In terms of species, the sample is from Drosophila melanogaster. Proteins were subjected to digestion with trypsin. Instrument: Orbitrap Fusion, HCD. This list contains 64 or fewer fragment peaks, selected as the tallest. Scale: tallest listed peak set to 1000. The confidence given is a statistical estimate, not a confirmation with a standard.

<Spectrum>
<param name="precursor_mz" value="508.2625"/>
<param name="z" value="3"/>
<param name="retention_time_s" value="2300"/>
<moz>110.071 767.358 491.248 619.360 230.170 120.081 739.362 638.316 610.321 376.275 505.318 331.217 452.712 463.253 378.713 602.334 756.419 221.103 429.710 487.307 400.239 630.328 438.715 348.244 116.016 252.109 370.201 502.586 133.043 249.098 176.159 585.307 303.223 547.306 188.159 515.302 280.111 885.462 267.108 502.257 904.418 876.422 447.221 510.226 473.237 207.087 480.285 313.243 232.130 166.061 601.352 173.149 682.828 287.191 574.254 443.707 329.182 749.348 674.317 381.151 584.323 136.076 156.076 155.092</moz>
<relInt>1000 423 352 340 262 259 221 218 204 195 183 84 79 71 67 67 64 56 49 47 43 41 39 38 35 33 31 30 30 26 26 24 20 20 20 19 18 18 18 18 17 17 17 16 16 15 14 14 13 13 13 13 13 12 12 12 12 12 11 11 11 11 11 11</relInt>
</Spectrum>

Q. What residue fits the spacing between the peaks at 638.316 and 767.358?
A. Spacing 129.042 -> glutamate (E), residue mass 129.043.

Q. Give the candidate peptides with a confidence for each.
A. [TMT6plex]-TC[Carbamidomethyl]FEHNEK[TMT6plex], probability 99%

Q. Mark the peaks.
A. y1 = 376.28, y2 = 505.32, y3 = 619.36, y4 = 756.42, y4²⁺ = 378.71, y5 = 885.46, b1 = 331.22, b2 = 491.25, b3 = 638.32, b4 = 767.36, b5 = 904.42, b5²⁺ = 452.71, b7²⁺ = 574.25, y2-H2O = 487.31, y3-H2O = 601.35, y3-NH3 = 602.33, y4-NH3²⁺ = 370.20, b2-H2O = 473.24, b4-H2O = 749.35, b5-H2O²⁺ = 443.71, a1 = 303.22, a2 = 463.25, a3 = 610.32, a4 = 739.36, a5 = 876.42, p-H2O³⁺ = 502.26, p-NH3³⁺ = 502.59, int(EH-H2O) = 249.10, int(HN) = 252.11, int(EH) = 267.11, int(EHN) = 381.15, imm H = 110.07, imm F = 120.08, imm C(cam) = 133.04, cleaved tag = 230.17

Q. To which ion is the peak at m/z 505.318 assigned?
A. Identity of m/z 505.318: y2 - the last 2 residues (EK), charge 1+.

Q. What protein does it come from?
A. Cullin-4A (Cul4, Q5BI50), residues 439 to 446.